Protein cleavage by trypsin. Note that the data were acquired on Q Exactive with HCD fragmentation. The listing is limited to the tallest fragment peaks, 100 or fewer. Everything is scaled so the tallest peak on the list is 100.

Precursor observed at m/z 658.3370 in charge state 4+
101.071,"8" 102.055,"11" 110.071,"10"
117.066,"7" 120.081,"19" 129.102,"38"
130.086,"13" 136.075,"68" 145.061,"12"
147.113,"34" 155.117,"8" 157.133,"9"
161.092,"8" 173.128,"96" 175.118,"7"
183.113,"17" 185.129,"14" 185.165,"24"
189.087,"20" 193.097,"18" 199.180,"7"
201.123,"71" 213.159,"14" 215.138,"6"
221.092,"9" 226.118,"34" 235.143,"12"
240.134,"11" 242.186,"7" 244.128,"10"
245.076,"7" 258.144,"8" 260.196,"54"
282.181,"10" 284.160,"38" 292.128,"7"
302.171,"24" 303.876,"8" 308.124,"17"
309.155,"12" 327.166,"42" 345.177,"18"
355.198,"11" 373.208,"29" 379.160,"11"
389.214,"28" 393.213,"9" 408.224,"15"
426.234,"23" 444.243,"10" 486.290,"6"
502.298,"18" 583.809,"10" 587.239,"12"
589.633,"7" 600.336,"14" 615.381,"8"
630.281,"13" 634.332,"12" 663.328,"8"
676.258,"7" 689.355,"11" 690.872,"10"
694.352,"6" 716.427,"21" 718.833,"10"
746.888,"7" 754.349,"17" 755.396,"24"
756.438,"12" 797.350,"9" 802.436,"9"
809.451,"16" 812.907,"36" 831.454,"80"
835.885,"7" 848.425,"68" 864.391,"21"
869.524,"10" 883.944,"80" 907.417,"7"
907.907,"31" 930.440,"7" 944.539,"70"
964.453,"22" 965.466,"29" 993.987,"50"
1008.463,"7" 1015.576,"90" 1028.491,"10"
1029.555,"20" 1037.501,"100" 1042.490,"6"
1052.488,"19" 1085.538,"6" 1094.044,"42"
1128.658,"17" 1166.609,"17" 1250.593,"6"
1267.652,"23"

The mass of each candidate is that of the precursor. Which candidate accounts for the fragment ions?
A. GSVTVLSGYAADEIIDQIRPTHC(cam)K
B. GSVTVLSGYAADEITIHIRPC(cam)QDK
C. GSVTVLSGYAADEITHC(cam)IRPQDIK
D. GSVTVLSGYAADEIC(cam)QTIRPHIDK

Pick C, GSVTVLSGYAADEITHC(cam)IRPQDIK. Matched b and y ions per candidate: 18 for A, 20 for B, 25 for C and 18 for D.

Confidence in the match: very high
Peak assignments: 101.071 (immonium Q) | 102.055 (immonium E) | 110.071 (immonium H) | 117.066 (a2) | 129.102 (y1-H2O) | 130.086 (y1-NH3) | 136.075 (immonium Y) | 145.061 (b2) | 147.113 (y1) | 173.128 (internal-VT-CO) | 183.113 (internal-VT-H2O) | 185.165 (internal-VL-CO) | 193.097 (internal-GY-CO) | 201.123 (internal-VT) | 213.159 (internal-VL) | 215.138 (internal-IT) | 221.092 (internal-GY) | 226.118 (b3-H2O) | 240.134 (internal-LSG-H2O) | 242.186 (y2-H2O) | 244.128 (b3) | 245.076 (internal-DE) | 258.144 (internal-LSG) | 260.196 (y2) | 292.128 (internal-GYA) | 308.124 (internal-SGY) | 327.166 (b4-H2O) | 345.177 (b4) | 379.160 (internal-SGYA) | 426.234 (b5-H2O) | 444.243 (b5) | 583.809 (y9 2+) | 589.633 (y15 3+) | 600.336 (y5) | 634.332 (y10 2+) | 690.872 (y11 2+) | 746.888 (y12-NH3 2+) | 755.396 (y12 2+) | 756.438 (y6) | 812.907 (y13 2+) | 848.425 (y14 2+) | 869.524 (y7) | 883.944 (y15 2+) | 965.466 (y16 2+) | 993.987 (y17 2+) | 1028.491 (y18-H2O 2+) | 1029.555 (y8) | 1037.501 (y18 2+) | 1085.538 (y19-NH3 2+) | 1094.044 (y19 2+) | 1166.609 (y9) | 1250.593 (b13) | 1267.652 (y10)
Probably co-isolated: TSIAIDTIINQK (2+), giving 189.087 (b2) | 302.171 (b3) | 373.208 (b4) | 389.214 (y3) | 486.290 (b5) | 502.298 (y4) | 615.381 (y5) | 716.427 (y6) | 831.454 (y7) | 944.539 (y8) | 1015.576 (y9) | 1128.658 (y10)